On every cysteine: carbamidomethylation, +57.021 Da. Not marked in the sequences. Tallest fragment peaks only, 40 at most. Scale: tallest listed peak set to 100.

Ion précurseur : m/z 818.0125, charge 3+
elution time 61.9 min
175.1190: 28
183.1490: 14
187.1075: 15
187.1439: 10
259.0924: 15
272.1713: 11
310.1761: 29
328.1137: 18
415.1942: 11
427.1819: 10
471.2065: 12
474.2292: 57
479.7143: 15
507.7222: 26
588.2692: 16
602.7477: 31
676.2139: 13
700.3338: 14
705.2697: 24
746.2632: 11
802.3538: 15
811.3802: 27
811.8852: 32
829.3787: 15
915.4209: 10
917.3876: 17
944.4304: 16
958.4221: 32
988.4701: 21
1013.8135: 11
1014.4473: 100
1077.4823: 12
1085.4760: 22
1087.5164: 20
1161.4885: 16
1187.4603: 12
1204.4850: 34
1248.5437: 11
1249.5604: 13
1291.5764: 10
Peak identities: 259.0924 -> int. EE, 310.1761 -> y2, 328.1137 -> int. PDD, 415.1942 -> b6²⁺, 427.1819 -> int. PDDV, 471.2065 -> b7-NH3²⁺, 479.7143 -> b7²⁺, 507.7222 -> y8²⁺, 588.2692 -> y4, 602.7477 -> b9²⁺, 700.3338 -> b5, 705.2697 -> int. PDDVYD, 802.3538 -> y6, 811.3802 -> b6-H2O, 829.3787 -> b6, 917.3876 -> y7, 958.4221 -> b7, 1014.4473 -> y8, 1085.4760 -> y9, 1187.4603 -> b9-NH3, 1204.4850 -> b9, 1248.5437 -> y10
Interpretation: (carb)-KRDQEEEMDYAPDDVYDYK - very high, 99%
PTMs: carbamylation on the N-terminus; Elemental formula: C104H150N26O41S; Precursor mass error: -0.6 ppm; Explained intensity: 61%; Species: Homo sapiens

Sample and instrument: The sample under study is from Homo sapiens. Digested with trypsin. Fragmentation method: HCD.